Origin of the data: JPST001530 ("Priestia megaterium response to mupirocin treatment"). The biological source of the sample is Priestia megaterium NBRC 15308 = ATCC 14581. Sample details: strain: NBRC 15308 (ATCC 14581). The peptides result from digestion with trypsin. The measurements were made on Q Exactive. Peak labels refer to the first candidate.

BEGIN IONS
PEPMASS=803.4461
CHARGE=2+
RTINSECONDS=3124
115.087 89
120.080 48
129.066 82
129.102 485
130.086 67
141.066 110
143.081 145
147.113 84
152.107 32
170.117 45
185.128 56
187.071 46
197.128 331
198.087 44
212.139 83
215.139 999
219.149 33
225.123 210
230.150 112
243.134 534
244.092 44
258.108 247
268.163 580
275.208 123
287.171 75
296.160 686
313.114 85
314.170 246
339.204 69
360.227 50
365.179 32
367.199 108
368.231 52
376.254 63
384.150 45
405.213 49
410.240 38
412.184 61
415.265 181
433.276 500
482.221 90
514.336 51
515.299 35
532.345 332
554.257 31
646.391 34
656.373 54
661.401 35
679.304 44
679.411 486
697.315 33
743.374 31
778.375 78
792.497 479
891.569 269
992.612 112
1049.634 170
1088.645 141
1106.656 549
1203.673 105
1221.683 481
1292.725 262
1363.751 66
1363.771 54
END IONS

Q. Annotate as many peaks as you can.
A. 147.113 (y1 +K) | 275.208 (y2 +K) | 376.254 (y3 +T) | 433.276 (y4 +G) | 532.345 (y5 +V) | 679.411 (y6 +F) | 792.497 (y7 +L) | 891.569 (y8 +V) | 992.612 (y9 +T) | 1049.634 (y10 +G) | 1106.656 (y11 +G) | 1221.683 (y12 +D) | 1292.725 (y13 +A) | 1363.751 (y14 +A) | 243.134 (b2 +EL) | 314.170 (b3 +A) | 129.102 (y1-H2O) | 130.086 (y1-NH3) | 415.265 (y4-H2O) | 514.336 (y5-H2O) | 661.401 (y6-H2O) | 1088.645 (y11-H2O) | 1203.673 (y12-H2O) | 225.123 (b2-H2O) | 296.160 (b3-H2O) | 367.199 (b4-H2O) | 482.221 (b5-H2O) | 697.315 (b8-H2O) | 215.139 (a2) | 115.087 (int. AA-CO) | 143.081 (int. AA) | 185.128 (int. LA) | 187.071 (int. AD) | 212.139 (int. TK-H2O) | 230.150 (int. TK) | 244.092 (int. ADG) | 258.108 (int. AAD) | 287.171 (int. GTK) | 360.227 (int. VLF) | 405.213 (int. FVGT) | 120.080 (Imm-F)

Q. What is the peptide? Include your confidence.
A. ELAADGGTVLFVGTKK
Confidence: confident, 99%
Other candidates: none

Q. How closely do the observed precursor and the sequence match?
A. From the calculated m/z, 803.4460, an error of +0.2 ppm follows.

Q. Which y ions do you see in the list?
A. y1, y2, y3, y4, y5, y6, y7, y8, y9, y10, y11, y12, y13 and y14.

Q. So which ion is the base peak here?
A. At m/z 215.139: a2, corresponding to the first 2 residues (EL), charge 1+, minus CO.